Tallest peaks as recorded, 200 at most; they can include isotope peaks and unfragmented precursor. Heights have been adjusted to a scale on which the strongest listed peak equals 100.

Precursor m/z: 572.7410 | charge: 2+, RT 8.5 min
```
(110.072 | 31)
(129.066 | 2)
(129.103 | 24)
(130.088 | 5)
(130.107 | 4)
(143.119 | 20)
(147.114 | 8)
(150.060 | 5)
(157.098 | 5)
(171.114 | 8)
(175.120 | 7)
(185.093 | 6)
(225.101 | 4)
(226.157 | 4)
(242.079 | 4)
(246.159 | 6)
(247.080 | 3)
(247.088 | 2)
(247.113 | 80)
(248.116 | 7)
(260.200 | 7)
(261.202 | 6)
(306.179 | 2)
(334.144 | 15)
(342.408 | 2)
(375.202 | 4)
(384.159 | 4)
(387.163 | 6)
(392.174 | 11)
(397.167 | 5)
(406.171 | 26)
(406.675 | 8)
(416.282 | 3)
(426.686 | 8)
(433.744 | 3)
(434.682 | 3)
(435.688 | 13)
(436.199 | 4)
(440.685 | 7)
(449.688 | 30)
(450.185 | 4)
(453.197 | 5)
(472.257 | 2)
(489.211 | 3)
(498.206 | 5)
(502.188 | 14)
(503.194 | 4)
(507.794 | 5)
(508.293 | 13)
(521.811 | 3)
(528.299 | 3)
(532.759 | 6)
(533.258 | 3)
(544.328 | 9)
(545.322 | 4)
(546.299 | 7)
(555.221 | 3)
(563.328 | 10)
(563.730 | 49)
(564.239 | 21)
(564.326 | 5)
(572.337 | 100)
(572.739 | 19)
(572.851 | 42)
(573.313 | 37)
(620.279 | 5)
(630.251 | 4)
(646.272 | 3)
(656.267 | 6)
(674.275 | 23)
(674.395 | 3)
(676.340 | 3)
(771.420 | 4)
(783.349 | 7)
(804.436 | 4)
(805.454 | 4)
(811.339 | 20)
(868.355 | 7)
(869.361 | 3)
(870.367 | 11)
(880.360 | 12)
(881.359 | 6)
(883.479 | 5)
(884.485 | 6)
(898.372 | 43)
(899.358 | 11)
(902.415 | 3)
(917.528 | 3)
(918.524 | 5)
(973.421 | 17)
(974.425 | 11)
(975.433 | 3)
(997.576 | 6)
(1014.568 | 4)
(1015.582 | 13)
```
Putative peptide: RDDDATHSPM
Posterior probability: 99%
Modified residues: none; Elemental formula: C44H69N15O19S; Theoretical neutral mass: 1143.4615 Da; Precursor mass error: +5.2 ppm; Bond coverage: 6 of 9; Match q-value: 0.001; Precursor neutral mass: 1143.467 Da; Order taken from the database: R1-D3, A5-T6
Fragment matches:
150.06 y1+ +M
247.11 y2+ +P
334.14 y3+ +S
387.16 b3+ +RDD
502.19 b4+ +D
674.28 b6+ +AT
811.34 b7+ +H
406.17 b7++
898.37 b8+ +S
449.69 b8++
498.21 b9++ +P
453.20 y4-H2O+
555.22 b5-H2O+
656.27 b6-H2O+
397.17 b7-H2O++
880.36 b8-H2O+
440.69 b8-H2O++
489.21 b9-H2O++
563.73 precursor-H2O++
572.74 precursor++
157.10 internal SP-CO
185.09 internal SP
225.10 internal HS
110.07 immonium H
248.12 y2+ isotope
406.68 b7++ isotope
503.19 b4+ isotope
881.36 b8-H2O+ isotope

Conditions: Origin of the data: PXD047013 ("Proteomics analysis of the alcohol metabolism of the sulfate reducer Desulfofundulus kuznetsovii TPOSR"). The sample was sourced from Desulfofundulus sp. TPOSR. Experimental condition: strain: TPOSR (DSM 110707); genome: GCF_011393055.1; material: cells; treatment: methanol (20 mM) as electron donor; time: mid-exponential phase. Digestion was done with trypsin. MS instrument: Orbitrap Exploris 480 | fragmentation: HCD.